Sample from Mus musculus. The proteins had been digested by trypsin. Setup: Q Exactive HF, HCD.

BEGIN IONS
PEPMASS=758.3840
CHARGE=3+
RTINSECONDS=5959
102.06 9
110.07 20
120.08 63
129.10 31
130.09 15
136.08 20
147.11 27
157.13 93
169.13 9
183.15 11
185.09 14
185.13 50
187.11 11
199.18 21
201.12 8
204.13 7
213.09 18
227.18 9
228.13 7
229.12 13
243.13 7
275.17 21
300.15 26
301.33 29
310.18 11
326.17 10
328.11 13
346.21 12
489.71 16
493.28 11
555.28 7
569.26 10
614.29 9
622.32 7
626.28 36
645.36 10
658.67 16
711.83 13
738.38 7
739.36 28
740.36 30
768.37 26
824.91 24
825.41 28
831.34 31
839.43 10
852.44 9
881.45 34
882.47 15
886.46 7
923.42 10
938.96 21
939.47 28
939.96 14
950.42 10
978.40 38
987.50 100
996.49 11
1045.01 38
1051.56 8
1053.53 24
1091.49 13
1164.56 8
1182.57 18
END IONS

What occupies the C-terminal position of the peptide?
Lysine (K)

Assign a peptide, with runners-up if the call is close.
1) ALDPDLLLLRDDGEDEFAGAK | 99%

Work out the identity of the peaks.
imm. E 102.06; imm. F 120.08; y1-H2O 129.10; y1-NH3 130.09; y1 147.11; a2 157.13; internal-DP-CO 185.09; b2 185.13; internal-LL-CO 199.18; y2-NH3 201.12; internal-DP 213.09; internal-LL 227.18; internal-LD 229.12; y3 275.17; b3 300.15; internal-LDP 326.17; internal-DPD 328.11; y4 346.21; y5 493.28; y6 622.32; y18+++ 658.67; y13++ 711.83; y14++ 768.37; y15++ 824.91; y15++ 13C 825.41; y16++ 881.45; y9 923.42; y17++ 938.96; y17++ 13C 939.47; y18++ 987.50; y19++ 1045.01